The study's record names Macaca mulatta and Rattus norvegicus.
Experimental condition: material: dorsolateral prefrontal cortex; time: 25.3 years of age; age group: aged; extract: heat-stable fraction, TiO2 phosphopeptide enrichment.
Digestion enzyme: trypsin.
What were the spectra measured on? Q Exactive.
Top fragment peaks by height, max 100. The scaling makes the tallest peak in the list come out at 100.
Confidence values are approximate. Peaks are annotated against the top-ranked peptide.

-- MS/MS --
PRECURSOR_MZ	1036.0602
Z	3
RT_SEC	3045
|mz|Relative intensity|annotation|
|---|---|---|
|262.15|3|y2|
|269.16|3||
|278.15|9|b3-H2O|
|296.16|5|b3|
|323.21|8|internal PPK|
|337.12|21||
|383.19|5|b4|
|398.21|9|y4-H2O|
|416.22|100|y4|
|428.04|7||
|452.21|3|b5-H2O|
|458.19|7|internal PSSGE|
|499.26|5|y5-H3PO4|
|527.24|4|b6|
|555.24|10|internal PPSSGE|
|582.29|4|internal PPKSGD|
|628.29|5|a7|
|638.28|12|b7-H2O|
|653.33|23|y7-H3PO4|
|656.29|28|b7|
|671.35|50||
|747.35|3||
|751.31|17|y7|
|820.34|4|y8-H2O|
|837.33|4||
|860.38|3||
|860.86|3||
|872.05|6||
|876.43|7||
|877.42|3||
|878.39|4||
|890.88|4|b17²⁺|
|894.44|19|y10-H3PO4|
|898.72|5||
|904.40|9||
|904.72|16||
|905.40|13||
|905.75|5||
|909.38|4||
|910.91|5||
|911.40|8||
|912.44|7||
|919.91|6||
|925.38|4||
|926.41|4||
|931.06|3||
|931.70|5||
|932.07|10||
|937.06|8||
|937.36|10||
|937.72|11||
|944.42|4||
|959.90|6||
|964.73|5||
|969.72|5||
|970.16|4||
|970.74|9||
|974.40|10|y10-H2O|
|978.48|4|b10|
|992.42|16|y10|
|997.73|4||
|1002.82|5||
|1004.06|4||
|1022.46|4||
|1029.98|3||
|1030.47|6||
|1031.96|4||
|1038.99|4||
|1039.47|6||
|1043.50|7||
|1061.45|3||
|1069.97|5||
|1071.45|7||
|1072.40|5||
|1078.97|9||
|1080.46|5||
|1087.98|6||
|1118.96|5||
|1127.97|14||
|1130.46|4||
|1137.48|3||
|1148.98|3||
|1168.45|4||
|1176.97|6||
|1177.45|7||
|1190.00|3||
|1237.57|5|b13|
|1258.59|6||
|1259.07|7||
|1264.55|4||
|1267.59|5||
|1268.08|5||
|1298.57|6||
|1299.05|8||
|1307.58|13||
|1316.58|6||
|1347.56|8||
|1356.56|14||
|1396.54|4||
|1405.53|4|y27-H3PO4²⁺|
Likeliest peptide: TPPSSGEPPKSGDRS[Phospho]GYS[Phospho]S[Phospho]PGSPGT[Phospho]PGSR (confidence 75%); else TPPSSGEPPKSGDRS[Phospho]GYS[Phospho]S[Phospho]PGS[Phospho]PGTPGSR (confidence 10%); else TPPSSGEPPKSGDRSGY[Phospho]S[Phospho]S[Phospho]PGS[Phospho]PGTPGSR (confidence 10%)
Neutral mass: 3105.159 Da